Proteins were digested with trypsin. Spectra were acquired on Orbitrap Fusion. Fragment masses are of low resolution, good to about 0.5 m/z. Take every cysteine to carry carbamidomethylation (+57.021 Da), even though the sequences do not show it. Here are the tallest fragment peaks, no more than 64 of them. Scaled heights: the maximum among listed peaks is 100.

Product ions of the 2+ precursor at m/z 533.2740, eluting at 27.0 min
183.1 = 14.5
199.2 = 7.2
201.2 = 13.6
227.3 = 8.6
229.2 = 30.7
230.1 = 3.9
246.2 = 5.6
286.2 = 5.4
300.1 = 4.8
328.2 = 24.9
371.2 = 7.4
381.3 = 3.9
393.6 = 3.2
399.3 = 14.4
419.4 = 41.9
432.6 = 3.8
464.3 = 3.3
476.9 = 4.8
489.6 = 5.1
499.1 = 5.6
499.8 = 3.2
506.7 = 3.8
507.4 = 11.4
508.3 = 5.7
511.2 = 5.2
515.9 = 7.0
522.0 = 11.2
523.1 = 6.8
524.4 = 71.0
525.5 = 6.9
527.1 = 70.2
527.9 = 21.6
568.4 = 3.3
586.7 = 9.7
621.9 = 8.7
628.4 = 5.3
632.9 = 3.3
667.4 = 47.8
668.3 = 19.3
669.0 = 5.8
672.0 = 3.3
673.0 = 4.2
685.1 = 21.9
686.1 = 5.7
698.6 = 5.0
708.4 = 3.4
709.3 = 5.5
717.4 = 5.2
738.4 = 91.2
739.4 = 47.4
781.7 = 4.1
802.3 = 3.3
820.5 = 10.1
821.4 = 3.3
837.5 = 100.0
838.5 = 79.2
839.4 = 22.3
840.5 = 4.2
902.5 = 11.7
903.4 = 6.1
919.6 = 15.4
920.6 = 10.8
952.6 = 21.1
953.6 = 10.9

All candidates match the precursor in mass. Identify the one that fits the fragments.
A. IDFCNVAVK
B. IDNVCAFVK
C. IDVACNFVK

(C)

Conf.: firm
What each peak is: 246.2 (y2); 507.4 (y4); 667.4 (y5); 738.4 (y6); 837.5 (y7); 419.4 (y7++); 952.6 (y8); 476.9 (y8++); 229.2 (b2); 328.2 (b3); 399.3 (b4); 820.5 (b7); 919.6 (b8); 381.3 (b4-H2O); 802.3 (b7-H2O); 902.5 (b8-NH3); 201.2 (a2); 300.1 (a3); 524.4 (p-H2O++); 668.3 (y5 iso1); 739.4 (y6 iso1); 821.4 (b7 iso1); 903.4 (b8-NH3 iso1); 920.6 (b8 iso1); 953.6 (y8 iso1)